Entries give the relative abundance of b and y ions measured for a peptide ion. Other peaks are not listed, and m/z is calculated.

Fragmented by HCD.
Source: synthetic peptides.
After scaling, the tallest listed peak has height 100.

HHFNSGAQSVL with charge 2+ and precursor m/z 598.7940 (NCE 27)
MZ=132.102|INT=6 <y1>
MZ=231.170|INT=17 <y2>
MZ=275.125|INT=10 <b2>
MZ=318.202|INT=5 <y3>
MZ=340.649|INT=8 <b6 2+>
MZ=376.167|INT=16 <b7 2+>
MZ=422.194|INT=4 <b3>
MZ=440.196|INT=63 <b8 2+>
MZ=446.261|INT=4 <y4>
MZ=483.712|INT=100 <b9 2+>
MZ=530.265|INT=1 <y10 2+>
MZ=533.247|INT=13 <b10 2+>
MZ=536.236|INT=6 <b4>
MZ=623.268|INT=5 <b5>
MZ=680.290|INT=11 <b6>
MZ=751.327|INT=43 <b7>
MZ=879.386|INT=34 <b8>
MZ=966.418|INT=34 <b9>
MZ=1065.486|INT=8 <b10>

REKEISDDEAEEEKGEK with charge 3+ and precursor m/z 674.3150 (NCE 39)
MZ=147.113|INT=39 <y1>
MZ=272.148|INT=21 <b4 2+>
MZ=276.155|INT=10 <y2>
MZ=286.151|INT=25 <b2>
MZ=328.690|INT=15 <b5 2+>
MZ=333.177|INT=79 <y3>
MZ=372.206|INT=20 <b6 2+>
MZ=414.246|INT=39 <b3>
MZ=429.719|INT=35 <b7 2+>
MZ=460.222|INT=12 <y8 2+>
MZ=461.272|INT=70 <y4>
MZ=487.233|INT=48 <b8 2+>
MZ=524.743|INT=3 <y9 2+>
MZ=543.289|INT=100 <b4>
MZ=551.754|INT=11 <b9 2+>
MZ=582.257|INT=2 <y10 2+>
MZ=587.273|INT=10 <b10 2+>
MZ=590.314|INT=43 <y5>
MZ=651.794|INT=5 <b11 2+>
MZ=656.373|INT=28 <b5>
MZ=716.315|INT=3 <b12 2+>
MZ=719.357|INT=52 <y6>
MZ=743.405|INT=17 <b6>
MZ=848.400|INT=53 <y7>
MZ=858.432|INT=45 <b7>
MZ=919.437|INT=57 <y8>
MZ=973.458|INT=49 <b8>
MZ=1048.479|INT=12 <y9>
MZ=1102.501|INT=17 <b9>
MZ=1163.506|INT=9 <y10>
MZ=1173.538|INT=7 <b10>
MZ=1278.533|INT=6 <y11>
MZ=1302.581|INT=5 <b11>
MZ=1365.565|INT=7 <y12>
MZ=1560.666|INT=3 <b13>

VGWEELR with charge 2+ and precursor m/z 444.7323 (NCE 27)
MZ=157.097|INT=15 <b2>
MZ=175.119|INT=5 <y1>
MZ=288.203|INT=12 <y2>
MZ=343.176|INT=4 <b3>
MZ=366.687|INT=16 <y5 2+>
MZ=395.198|INT=2 <y6 2+>
MZ=417.246|INT=16 <y3>
MZ=472.219|INT=2 <b4>
MZ=546.288|INT=46 <y4>
MZ=714.346|INT=1 <b6>
MZ=732.367|INT=37 <y5>
MZ=789.389|INT=100 <y6>

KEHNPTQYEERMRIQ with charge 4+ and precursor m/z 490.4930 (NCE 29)
MZ=147.076|INT=68 <y1>
MZ=255.127|INT=18 <b4 2+>
MZ=258.145|INT=3 <b2>
MZ=260.160|INT=3 <y2>
MZ=303.653|INT=6 <b5 2+>
MZ=352.205|INT=3 <y5 2+>
MZ=354.177|INT=17 <b6 2+>
MZ=395.204|INT=19 <b3>
MZ=416.727|INT=21 <y6 2+>
MZ=418.206|INT=6 <b7 2+>
MZ=418.208|INT=6 <y9 3+>
MZ=481.248|INT=17 <y7 2+>
MZ=484.242|INT=71 <y11 3+>
MZ=509.247|INT=10 <b4>
MZ=522.256|INT=4 <y12 3+>
MZ=562.779|INT=42 <y8 2+>
MZ=567.942|INT=4 <y13 3+>
MZ=604.965|INT=31 <b14 3+>
MZ=626.809|INT=100 <y9 2+>
MZ=677.333|INT=36 <y10 2+>
MZ=725.859|INT=46 <y11 2+>
MZ=782.880|INT=4 <y12 2+>

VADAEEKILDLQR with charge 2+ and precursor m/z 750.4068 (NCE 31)
MZ=171.113|INT=21 <b2>
MZ=175.119|INT=52 <y1>
MZ=286.140|INT=49 <b3>
MZ=303.178|INT=21 <y2>
MZ=357.177|INT=17 <b4>
MZ=372.182|INT=11 <b7 2+>
MZ=416.262|INT=85 <y3>
MZ=486.219|INT=35 <b5>
MZ=507.801|INT=10 <y8 2+>
MZ=531.289|INT=36 <y4>
MZ=572.322|INT=9 <y9 2+>
MZ=607.841|INT=60 <y10 2+>
MZ=615.262|INT=16 <b6>
MZ=644.373|INT=87 <y5>
MZ=665.354|INT=64 <y11 2+>
MZ=700.873|INT=54 <y12 2+>
MZ=743.357|INT=11 <b7>
MZ=757.457|INT=100 <y6>
MZ=856.441|INT=33 <b8>
MZ=885.552|INT=68 <y7>
MZ=969.525|INT=12 <b9>
MZ=1014.594|INT=62 <y8>
MZ=1084.552|INT=20 <b10>
MZ=1143.637|INT=39 <y9>
MZ=1197.636|INT=9 <b11>
MZ=1214.674|INT=16 <y10>
MZ=1325.695|INT=3 <b12>
MZ=1329.701|INT=20 <y11>
MZ=1400.738|INT=3 <y12>

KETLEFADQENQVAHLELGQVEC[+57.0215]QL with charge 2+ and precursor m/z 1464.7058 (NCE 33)
MZ=258.145|INT=100 <b2>
MZ=260.160|INT=53 <y2>
MZ=359.193|INT=70 <b3>
MZ=420.191|INT=84 <y3>
MZ=472.277|INT=51 <b4>
MZ=549.234|INT=19 <y4>
MZ=601.319|INT=82 <b5>
MZ=648.302|INT=11 <y5>
MZ=717.331|INT=17 <b12 2+>
MZ=748.382|INT=70 <y13 2+>
MZ=748.388|INT=70 <b6>
MZ=776.361|INT=14 <y6>
MZ=802.384|INT=11 <b14 2+>
MZ=819.425|INT=59 <b7>
MZ=833.382|INT=15 <y7>
MZ=870.913|INT=35 <b15 2+>
MZ=927.455|INT=11 <b16 2+>
MZ=934.452|INT=87 <b8>
MZ=946.466|INT=16 <y8>
MZ=991.976|INT=20 <b17 2+>
MZ=1048.518|INT=15 <b18 2+>
MZ=1077.029|INT=12 <b19 2+>
MZ=1141.058|INT=14 <b20 2+>
MZ=1164.550|INT=20 <y20 2+>
MZ=1191.553|INT=13 <b10>
MZ=1325.652|INT=23 <y11>

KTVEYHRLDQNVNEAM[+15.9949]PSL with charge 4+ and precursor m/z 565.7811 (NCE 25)
MZ=110.071|INT=1 <Imm-H>
MZ=132.102|INT=22 <y1>
MZ=219.134|INT=18 <y2>
MZ=316.187|INT=100 <y3>
MZ=381.537|INT=2 <b9 3+>
MZ=424.223|INT=2 <b10 3+>
MZ=458.261|INT=2 <b4>
MZ=462.237|INT=27 <b11 3+>
MZ=463.222|INT=4 <y4>
MZ=495.260|INT=11 <b12 3+>
MZ=533.274|INT=16 <b13 3+>
MZ=534.259|INT=3 <y5>
MZ=571.801|INT=4 <b9 2+>
MZ=576.288|INT=63 <b14 3+>
MZ=599.967|INT=42 <b15 3+>
MZ=635.831|INT=9 <b10 2+>
MZ=644.635|INT=1 <y16 3+>
MZ=648.979|INT=23 <b16 3+>
MZ=663.302|INT=1 <y6>
MZ=692.852|INT=60 <b11 2+>
MZ=711.341|INT=1 <y18 3+>
MZ=742.386|INT=21 <b12 2+>
MZ=777.345|INT=6 <y7>
MZ=799.408|INT=12 <b13 2+>
MZ=863.929|INT=29 <b14 2+>
MZ=899.448|INT=38 <b15 2+>
MZ=972.965|INT=9 <b16 2+>

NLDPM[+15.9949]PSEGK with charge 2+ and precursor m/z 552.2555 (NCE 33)
MZ=147.113|INT=3 <y1>
MZ=204.134|INT=8 <y2>
MZ=228.134|INT=63 <b2>
MZ=332.652|INT=1 <y6 2+>
MZ=333.177|INT=2 <y3>
MZ=343.161|INT=22 <b3>
MZ=381.179|INT=37 <y7 2+>
MZ=420.209|INT=2 <y4>
MZ=438.692|INT=4 <y8 2+>
MZ=440.214|INT=1 <b4>
MZ=517.262|INT=56 <y5>
MZ=587.249|INT=1 <b5>
MZ=664.297|INT=6 <y6>
MZ=761.350|INT=100 <y7>
MZ=876.377|INT=37 <y8>
MZ=900.377|INT=1 <b8>
MZ=989.461|INT=1 <y9>

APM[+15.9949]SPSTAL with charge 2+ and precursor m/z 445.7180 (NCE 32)
MZ=132.102|INT=100 <y1>
MZ=169.097|INT=5 <b2>
MZ=203.139|INT=30 <y2>
MZ=316.133|INT=4 <b3>
MZ=403.165|INT=34 <b4>
MZ=500.217|INT=6 <b5>
MZ=587.249|INT=7 <b6>
MZ=688.297|INT=15 <b7>
MZ=759.334|INT=8 <b8>

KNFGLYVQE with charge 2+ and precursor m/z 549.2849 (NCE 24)
MZ=148.060|INT=79 <y1>
MZ=243.145|INT=6 <b2>
MZ=276.119|INT=100 <y2>
MZ=362.195|INT=13 <b6 2+>
MZ=375.187|INT=22 <y3>
MZ=390.214|INT=8 <b3>
MZ=411.729|INT=32 <b7 2+>
MZ=447.235|INT=3 <b4>
MZ=475.758|INT=10 <b8 2+>
MZ=538.251|INT=23 <y4>
MZ=560.319|INT=65 <b5>
MZ=651.335|INT=1 <y5>
MZ=708.356|INT=3 <y6>
MZ=723.382|INT=92 <b6>
MZ=822.451|INT=91 <b7>
MZ=855.425|INT=2 <y7>
MZ=950.509|INT=33 <b8>

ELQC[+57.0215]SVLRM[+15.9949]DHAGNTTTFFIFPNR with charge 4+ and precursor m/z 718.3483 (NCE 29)
MZ=175.119|INT=13 <y1>
MZ=193.611|INT=3 <y3 2+>
MZ=243.134|INT=4 <b2>
MZ=267.145|INT=12 <y4 2+>
MZ=386.215|INT=62 <y3>
MZ=397.221|INT=3 <y6 2+>
MZ=470.756|INT=4 <y7 2+>
MZ=533.283|INT=100 <y4>
MZ=646.367|INT=74 <y5>
MZ=718.690|INT=36 <y18 3+>
MZ=728.837|INT=4 <b12 2+>
MZ=793.436|INT=47 <y6>
MZ=814.369|INT=10 <b14 2+>
MZ=830.408|INT=3 <b7>
MZ=864.893|INT=7 <b15 2+>
MZ=915.417|INT=8 <b16 2+>
MZ=940.504|INT=17 <y7>
MZ=965.941|INT=17 <b17 2+>
MZ=1039.475|INT=22 <b18 2+>
MZ=1041.552|INT=9 <y8>
MZ=1113.009|INT=16 <b19 2+>

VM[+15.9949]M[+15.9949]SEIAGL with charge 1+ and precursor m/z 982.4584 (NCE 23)
MZ=247.111|INT=3 <b2>
MZ=373.245|INT=1 <y4>
MZ=394.146|INT=12 <b3>
MZ=481.179|INT=9 <b4>
MZ=502.287|INT=1 <y5>
MZ=589.319|INT=2 <y6>
MZ=610.221|INT=51 <b5>
MZ=723.305|INT=95 <b6>
MZ=736.355|INT=11 <y7>
MZ=794.342|INT=100 <b7>
MZ=851.364|INT=31 <b8>
MZ=883.390|INT=3 <y8>

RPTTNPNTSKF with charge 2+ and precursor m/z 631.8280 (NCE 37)
MZ=294.181|INT=28 <y2>
MZ=381.213|INT=6 <y3>
MZ=441.725|INT=4 <b8 2+>
MZ=456.257|INT=5 <b4>
MZ=570.299|INT=100 <b5>
MZ=596.304|INT=4 <y5>
MZ=667.352|INT=5 <b6>
MZ=693.357|INT=6 <y6>
MZ=781.395|INT=43 <b7>
MZ=882.443|INT=24 <b8>
MZ=969.475|INT=47 <b9>